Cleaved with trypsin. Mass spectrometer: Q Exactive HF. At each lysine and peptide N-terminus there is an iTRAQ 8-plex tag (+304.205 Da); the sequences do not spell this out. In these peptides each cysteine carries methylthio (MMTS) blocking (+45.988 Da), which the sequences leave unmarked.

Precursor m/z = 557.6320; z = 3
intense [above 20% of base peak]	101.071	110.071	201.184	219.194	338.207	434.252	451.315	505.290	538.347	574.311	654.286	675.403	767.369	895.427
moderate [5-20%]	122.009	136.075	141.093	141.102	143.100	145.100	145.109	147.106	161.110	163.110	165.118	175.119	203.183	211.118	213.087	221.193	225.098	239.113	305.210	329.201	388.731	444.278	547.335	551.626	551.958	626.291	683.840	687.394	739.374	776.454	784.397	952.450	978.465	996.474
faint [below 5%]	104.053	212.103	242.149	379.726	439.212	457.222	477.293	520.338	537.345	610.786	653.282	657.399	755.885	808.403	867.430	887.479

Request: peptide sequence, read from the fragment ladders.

The 3+ precursor at m/z 557.6320 corresponds to a neutral mass of 1669.874 Da.

y ions in order from the C-terminus, measured from water plus a proton (19.018):
y1 451.315: +432.297 = K(+304.21)
y2 538.347: +87.032 = S
y3 675.403: +137.056 = H
y4 776.454: +101.051 = T
How far from the last y ion to MH+? 894.43 = an unresolved gap

We read the b series from the N-terminus, starting from a proton (1.007):
b1 434.252: +433.245 = E with the terminal +304.21
b2 505.290: +71.038 = A
b3 654.286: +148.996 = C(+45.99)
b4 767.369: +113.083 = L/I
b5 895.427: +128.058 = Q
b6 996.474: +101.047 = T
From the end of the b ladder to the whole peptide (MH+, less water): 656.40 = an unresolved gap

matched_peptide = EACLQTHSK; calculated_mass = 1669.874 Da. The mass differences alone cannot distinguish L from I.

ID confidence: confident
Assignments:
imm H	110.071
b3	654.286
y2	538.347
b1	434.252
b2	505.290
y1	451.315
y3	675.403
b4	767.369
b5	895.427
imm Q	101.071
y3++	338.207
y4	776.454
b6-H2O	978.465
b6	996.474
a3	626.291
precursor-NH3+++	551.958
y3-H2O++	329.201
a4	739.374
precursor-H2O+++	551.626
cleaved tag	305.210
int TH	239.113
int HS	225.098
y4++	388.731
int TH-CO	211.118
int LQ	242.149
y4-H2O++	379.726
a5	867.430
y2-H2O	520.338
b8++	610.786
a2	477.293
y5-NH3	887.479
y3-H2O	657.399